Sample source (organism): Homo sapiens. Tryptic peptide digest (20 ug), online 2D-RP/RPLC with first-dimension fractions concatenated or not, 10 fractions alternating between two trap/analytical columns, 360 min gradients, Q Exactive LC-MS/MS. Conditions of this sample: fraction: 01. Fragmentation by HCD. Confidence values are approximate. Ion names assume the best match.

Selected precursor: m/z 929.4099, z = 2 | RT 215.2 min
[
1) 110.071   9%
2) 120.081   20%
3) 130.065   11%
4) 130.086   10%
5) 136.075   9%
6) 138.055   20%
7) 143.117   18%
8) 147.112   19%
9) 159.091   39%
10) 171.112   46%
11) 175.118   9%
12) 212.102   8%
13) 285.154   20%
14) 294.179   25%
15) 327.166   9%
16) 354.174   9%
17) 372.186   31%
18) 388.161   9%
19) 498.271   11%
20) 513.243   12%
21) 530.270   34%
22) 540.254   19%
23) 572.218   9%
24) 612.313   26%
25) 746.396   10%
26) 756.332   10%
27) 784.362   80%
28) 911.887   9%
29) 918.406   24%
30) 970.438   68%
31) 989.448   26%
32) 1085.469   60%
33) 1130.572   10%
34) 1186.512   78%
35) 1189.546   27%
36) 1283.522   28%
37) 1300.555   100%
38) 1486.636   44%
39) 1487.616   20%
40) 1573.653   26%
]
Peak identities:
mz,ion
1300.555,y_11
784.362,y_7
1186.512,y_10
970.438,y_8
1085.469,y_9
171.112,b_2
1486.636,y_12
159.091,immonium W
372.186,b_4
1283.522,y_11-17
612.313,y_5
1573.653,y_13
294.179,y_2
285.154,b_3
120.081,immonium F
147.112,y_1
540.254,b_5-18
143.117,a_2
498.271,y_4
756.332,b_7-17
130.086,y_1-17
388.161,internal NSW
354.174,b_4-18
Best match: VANSWNTDWGDNGFFK
Probability correct: 0.99
Intensity explained: 76%
Bond coverage: 12 of 15
Protein: Cathepsin B (CTSB, P07858)
Protein positions: 296-311
Species: Homo sapiens
Residues whose order the peaks leave open: V1-A2, G10-D11, G13-F14